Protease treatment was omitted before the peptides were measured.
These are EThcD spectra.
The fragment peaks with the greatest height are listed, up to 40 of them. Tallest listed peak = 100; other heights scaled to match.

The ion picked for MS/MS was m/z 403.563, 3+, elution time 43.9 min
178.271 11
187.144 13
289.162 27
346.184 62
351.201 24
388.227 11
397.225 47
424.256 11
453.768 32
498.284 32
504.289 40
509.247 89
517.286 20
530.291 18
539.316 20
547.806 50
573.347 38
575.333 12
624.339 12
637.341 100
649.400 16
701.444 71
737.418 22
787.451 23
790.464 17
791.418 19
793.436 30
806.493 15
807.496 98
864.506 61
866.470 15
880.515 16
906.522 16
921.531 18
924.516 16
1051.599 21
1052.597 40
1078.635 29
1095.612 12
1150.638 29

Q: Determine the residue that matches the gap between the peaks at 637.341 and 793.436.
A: For a gap of 156.095, the match is arginine (R), with residue mass 156.101.

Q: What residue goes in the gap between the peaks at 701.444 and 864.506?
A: The residue mass of tyrosine (Y) is 163.063, which matches the gap of 163.062.

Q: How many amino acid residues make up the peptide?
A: The peptide has 10 residues.

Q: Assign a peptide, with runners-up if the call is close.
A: DRGYKRLTSL (confidence 99%)

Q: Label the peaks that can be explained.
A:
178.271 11 n/a
187.144 13 n/a
289.162 27 c2
346.184 62 c3
351.201 24 n/a
388.227 11 n/a
397.225 47 c6++
424.256 11 n/a
453.768 32 c7++
498.284 32 n/a
504.289 40 c8++
509.247 89 c4
517.286 20 n/a
530.291 18 b9-H2O++
539.316 20 z9++
547.806 50 c9++
573.347 38 z5
575.333 12 n/a
624.339 12 n/a
637.341 100 c5
649.400 16 n/a
701.444 71 z6
737.418 22 n/a
787.451 23 n/a
790.464 17 n/a
791.418 19 n/a
793.436 30 c6
806.493 15 n/a
807.496 98 n/a
864.506 61 z7
866.470 15 n/a
880.515 16 y7
906.522 16 c7
921.531 18 z8
924.516 16 n/a
1051.599 21 n/a
1052.597 40 n/a
1078.635 29 z9+H
1095.612 12 n/a
1150.638 29 n/a

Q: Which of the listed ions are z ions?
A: z5, z6, z7, z8 and z9.

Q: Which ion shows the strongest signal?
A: m/z 637.341: c5, the first 5 residues (DRGYK), charge 1+.